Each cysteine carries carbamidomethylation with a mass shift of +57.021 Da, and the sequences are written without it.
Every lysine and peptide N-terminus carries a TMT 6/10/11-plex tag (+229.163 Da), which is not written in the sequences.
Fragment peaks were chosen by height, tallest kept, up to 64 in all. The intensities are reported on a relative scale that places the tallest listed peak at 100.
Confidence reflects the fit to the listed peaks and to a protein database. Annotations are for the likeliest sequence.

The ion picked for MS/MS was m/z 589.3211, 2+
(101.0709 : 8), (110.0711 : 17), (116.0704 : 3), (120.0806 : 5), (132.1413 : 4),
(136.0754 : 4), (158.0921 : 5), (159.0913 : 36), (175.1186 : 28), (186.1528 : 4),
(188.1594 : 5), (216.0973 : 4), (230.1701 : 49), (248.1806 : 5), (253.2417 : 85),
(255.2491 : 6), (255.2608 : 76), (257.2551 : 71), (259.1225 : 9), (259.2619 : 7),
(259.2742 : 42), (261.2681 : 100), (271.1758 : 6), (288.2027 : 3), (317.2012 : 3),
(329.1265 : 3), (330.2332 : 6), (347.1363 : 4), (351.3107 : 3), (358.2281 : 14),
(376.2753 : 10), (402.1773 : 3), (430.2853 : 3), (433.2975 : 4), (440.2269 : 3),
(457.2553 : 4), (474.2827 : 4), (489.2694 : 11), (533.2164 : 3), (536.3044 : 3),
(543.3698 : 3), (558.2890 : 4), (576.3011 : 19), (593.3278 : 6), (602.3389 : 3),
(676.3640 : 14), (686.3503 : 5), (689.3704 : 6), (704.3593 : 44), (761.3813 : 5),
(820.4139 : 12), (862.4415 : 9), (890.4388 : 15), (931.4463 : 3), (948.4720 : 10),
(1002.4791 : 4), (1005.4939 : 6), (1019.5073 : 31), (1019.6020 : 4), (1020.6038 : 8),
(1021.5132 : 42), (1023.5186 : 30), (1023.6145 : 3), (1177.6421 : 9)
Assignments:
y1: 175.1186
y2: 288.2027
y3: 474.2827
y4: 602.3389
y5: 689.3704
y6: 820.4139
b1: 358.2281
b2: 489.2694
b3: 576.3011
b4: 704.3593
b5: 890.4388
y1-NH3: 158.0921
y2-NH3: 271.1758
y3-NH3: 457.2553
b3-H2O: 558.2890
b4-H2O: 686.3503
a1: 330.2332
a4: 676.3640
a5: 862.4415
internal-MSQ-H2O: 329.1265
internal-MSQ: 347.1363
internal-SQW: 402.1773
internal-MSQW: 533.2164
imm. Q: 101.0709
imm. W: 159.0913
cleaved tag: 230.1701
Candidate sequences:
1) QMSQWIR [almost certain]
Mods: only the fixed ones; Elemental formula: C49[13C]4H85N14[15N]O13S; Bond coverage: 6 of 6; Protein's organism: Mytilus galloprovincialis; Precursor neutral mass: 1176.628 Da; Residues the ladder does not order: none

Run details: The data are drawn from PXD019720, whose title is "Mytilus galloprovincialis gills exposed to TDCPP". Derived from Mytilus galloprovincialis. Sample details: run type: fraction series; material: gills; mixed conditions: control, solvent control (acetone) and TDCPP 10 µg/L at 7 and 28 days; extract: high pH reversed-phase peptide fraction; fraction: fraction 7. Proteolytic enzyme: trypsin. For these measurements the instrument was LTQ Orbitrap Elite.